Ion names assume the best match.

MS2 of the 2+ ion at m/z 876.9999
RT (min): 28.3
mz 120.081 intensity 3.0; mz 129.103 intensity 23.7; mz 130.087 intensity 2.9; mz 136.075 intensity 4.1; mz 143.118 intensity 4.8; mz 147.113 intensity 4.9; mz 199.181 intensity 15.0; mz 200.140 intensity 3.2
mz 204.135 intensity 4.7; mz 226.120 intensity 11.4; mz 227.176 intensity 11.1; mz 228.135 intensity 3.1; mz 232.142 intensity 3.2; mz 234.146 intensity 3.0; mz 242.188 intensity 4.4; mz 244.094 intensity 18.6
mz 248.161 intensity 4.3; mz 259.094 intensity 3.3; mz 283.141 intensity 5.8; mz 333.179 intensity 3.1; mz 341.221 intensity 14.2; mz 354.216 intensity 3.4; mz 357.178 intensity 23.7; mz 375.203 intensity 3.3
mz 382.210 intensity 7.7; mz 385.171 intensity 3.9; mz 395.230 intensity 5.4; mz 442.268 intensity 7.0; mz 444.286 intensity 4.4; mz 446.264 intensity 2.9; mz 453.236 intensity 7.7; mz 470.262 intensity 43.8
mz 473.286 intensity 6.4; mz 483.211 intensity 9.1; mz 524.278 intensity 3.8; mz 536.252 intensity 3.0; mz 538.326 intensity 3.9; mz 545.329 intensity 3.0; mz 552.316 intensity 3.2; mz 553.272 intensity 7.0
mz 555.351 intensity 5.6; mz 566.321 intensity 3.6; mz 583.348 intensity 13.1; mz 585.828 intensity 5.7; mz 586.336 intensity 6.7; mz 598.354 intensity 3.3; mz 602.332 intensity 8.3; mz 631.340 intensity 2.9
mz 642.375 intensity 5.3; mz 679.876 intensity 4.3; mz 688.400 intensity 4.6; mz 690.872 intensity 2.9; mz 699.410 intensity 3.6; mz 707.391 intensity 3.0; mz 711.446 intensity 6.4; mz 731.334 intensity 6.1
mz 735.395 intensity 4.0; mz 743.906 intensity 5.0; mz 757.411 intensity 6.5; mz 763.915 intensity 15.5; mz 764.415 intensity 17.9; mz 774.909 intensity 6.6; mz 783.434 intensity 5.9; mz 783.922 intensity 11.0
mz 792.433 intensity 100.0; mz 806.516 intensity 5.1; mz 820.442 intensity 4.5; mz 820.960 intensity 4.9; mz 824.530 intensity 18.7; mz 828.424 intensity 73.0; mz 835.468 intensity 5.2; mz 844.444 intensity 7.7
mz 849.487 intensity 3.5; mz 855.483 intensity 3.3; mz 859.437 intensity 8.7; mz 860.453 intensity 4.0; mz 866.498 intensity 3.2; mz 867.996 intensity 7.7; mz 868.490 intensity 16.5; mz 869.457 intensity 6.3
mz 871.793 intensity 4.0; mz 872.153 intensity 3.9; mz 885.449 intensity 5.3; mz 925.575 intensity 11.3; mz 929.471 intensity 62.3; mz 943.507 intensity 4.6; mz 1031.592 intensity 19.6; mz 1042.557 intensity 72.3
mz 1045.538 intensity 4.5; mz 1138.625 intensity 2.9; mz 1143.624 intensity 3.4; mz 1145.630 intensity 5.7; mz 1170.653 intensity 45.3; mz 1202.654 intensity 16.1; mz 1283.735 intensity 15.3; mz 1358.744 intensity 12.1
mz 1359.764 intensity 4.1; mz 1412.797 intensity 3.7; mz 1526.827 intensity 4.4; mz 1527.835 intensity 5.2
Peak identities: y2 (232.142), y4 (473.286), y5 (602.332), y7 (828.424), y8 (929.471), y9 (1042.557), y10 (1170.653), y10(2+) (585.828), y11 (1283.735), y11(2+) (642.375), y13 (1526.827), y13(2+) (763.915), b2 (227.176), b3 (341.221), b4 (470.262), b5 (583.348), b6 (711.446), b7 (824.530), b8 (925.575), b4-NH3 (453.236), b5-NH3 (566.321), b7-H2O (806.516), b12-H2O(2+) (688.400), a2 (199.181), a4 (442.268), a5 (555.351), precursor-H2O(2+) (867.996), precursor-NH3(2+) (868.490), internal IN-CO (200.140), internal IN (228.135), internal LK (242.188), internal NE (244.094), internal EE (259.094), internal INE (357.178), y13(2+)+i (764.415), y13+i (1527.835)
Best match: LINELKLTPEELQGR (very strong, 99%)
Mods: none
Molecular formula: C77H133N21O25
Precursor error: +4.0 ppm
Backbone bonds with an ion: 10 of 14
Source protein: Elongation factor 2 (fusA, Q6LXI2)
Residues: 153-167
Species: Methanococcus maripaludis
Neutral mass: 1751.985 Da

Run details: Species listed for the study: Nitratidesulfovibrio vulgaris str. Hildenborough and Methanococcus maripaludis S2. Recorded for this sample: treatment: monoculture; material: whole cells; medium: CCMA medium, anaerobic, 37 °C; time: stationary phase. The proteins had been digested by trypsin. Fragmentation was carried out by HCD, with Orbitrap Exploris 480 as the instrument.